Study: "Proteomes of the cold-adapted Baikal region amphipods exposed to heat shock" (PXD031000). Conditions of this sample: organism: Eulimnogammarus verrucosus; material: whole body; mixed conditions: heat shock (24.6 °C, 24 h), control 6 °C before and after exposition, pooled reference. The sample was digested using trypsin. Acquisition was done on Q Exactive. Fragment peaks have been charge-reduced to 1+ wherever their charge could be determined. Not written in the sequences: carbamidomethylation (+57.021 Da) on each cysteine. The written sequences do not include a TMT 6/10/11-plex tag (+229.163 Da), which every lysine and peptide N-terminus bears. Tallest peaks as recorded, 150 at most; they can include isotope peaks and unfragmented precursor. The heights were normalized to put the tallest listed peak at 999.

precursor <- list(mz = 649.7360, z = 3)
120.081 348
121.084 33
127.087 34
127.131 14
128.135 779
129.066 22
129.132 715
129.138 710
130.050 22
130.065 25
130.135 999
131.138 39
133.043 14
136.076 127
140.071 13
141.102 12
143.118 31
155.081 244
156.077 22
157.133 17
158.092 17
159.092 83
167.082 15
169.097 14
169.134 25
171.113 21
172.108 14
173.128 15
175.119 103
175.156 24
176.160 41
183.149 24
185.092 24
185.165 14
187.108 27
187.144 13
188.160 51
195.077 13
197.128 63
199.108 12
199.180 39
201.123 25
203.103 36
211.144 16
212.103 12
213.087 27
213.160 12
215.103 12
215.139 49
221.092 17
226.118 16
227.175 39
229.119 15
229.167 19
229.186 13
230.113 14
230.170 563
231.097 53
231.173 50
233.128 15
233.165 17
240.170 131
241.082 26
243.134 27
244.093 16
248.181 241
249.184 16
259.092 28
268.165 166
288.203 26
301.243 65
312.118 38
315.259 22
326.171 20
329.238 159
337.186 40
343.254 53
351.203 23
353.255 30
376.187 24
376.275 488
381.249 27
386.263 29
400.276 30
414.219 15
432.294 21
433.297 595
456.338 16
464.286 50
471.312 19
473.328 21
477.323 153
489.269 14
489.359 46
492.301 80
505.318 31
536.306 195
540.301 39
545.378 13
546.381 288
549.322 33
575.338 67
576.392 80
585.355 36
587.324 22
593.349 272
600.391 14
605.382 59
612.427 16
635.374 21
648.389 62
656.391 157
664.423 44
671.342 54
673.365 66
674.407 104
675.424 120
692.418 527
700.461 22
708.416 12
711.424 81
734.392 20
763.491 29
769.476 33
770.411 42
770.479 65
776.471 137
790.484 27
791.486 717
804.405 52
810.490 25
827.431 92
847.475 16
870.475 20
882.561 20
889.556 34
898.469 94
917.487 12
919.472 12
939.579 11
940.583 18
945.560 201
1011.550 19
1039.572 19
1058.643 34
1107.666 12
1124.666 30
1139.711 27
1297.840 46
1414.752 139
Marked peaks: 376.275 y1, 433.297 y2, 546.381 y3, 675.424 y4, 776.471 y5, 889.556 y6, 329.238 b1, 492.301 b2, 593.349 b3, 692.418 b4, 791.486 b5, 945.560 b7, 1058.643 b8, 575.338 b3-H2O, 674.407 b4-H2O, 301.243 a1, 664.423 a4, 763.491 a5, 127.087 int. PG-CO, 143.118 int. GI-CO, 155.081 int. PG, 169.134 int. VP-CO, 171.113 int. GI, 173.128 int. TV-CO, 187.144 int. LT-CO, 197.128 int. VP, 199.180 int. IL-CO, 201.123 int. TV, 203.103 int. TE-CO, 213.087 int. TE-H2O, 215.139 int. LT, 227.175 int. IL, 231.097 int. TE, 243.134 int. EL, 268.165 int. PGI, 381.249 int. PGIL, 136.076 Y immonium, 230.170 tag ion, 127.131 reporter ion, 128.135 reporter ion, 129.132 reporter ion, 129.138 reporter ion, 130.135 reporter ion, 131.138 reporter ion, 231.173 tag ion M+1
Putative peptide: VYTVVPGILTELGK (secure)
Chemical formula: C86[13C]8H157N17[15N]2O24 | Precursor error: +0.2 ppm | Intensity explained: 68% | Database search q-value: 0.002 | Neutral mass: 1946.186 Da | Residues the ladder does not order: P6-G7